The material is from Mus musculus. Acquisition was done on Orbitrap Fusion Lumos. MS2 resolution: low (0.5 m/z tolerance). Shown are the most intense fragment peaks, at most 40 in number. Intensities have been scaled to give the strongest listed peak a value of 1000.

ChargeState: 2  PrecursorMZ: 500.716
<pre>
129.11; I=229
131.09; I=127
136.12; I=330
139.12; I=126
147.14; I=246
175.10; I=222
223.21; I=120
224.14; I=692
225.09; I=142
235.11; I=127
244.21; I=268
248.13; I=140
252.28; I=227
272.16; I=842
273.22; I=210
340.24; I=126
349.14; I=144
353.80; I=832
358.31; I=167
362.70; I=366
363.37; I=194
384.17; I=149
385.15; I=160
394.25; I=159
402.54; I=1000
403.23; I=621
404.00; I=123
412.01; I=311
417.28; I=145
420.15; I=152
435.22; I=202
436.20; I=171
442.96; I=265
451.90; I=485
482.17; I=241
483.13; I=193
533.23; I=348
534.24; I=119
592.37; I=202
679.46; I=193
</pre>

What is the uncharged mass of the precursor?
Taking the proton mass 1.00728 off the m/z and then multiplying by 2 gives 999.417 Da.

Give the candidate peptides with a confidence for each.
S(ph)PGSPHNPK (prob. 0.98)

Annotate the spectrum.
147.14 -> y(1)+, 244.21 -> y(2)+, 358.31 -> y(3)+, 592.37 -> y(5)+, 679.46 -> y(6)+, 417.28 -> y(8)++, 129.11 -> y(1)-H2O+, 224.14 -> b(3)-H3PO4+, 340.24 -> y(3)-H2O+ or y(6)++, 451.90 -> precursor-H3PO4++

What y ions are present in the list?
y1, y2, y3, y5, y6 and y8.

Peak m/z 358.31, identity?
m/z 358.31 is due to y(3)+, that is, the last 3 residues (NPK), charge 1+.

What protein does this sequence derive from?
Tau-tubulin kinase 2 (Ttbk2, Q3UVR3), residues 1129 to 1137.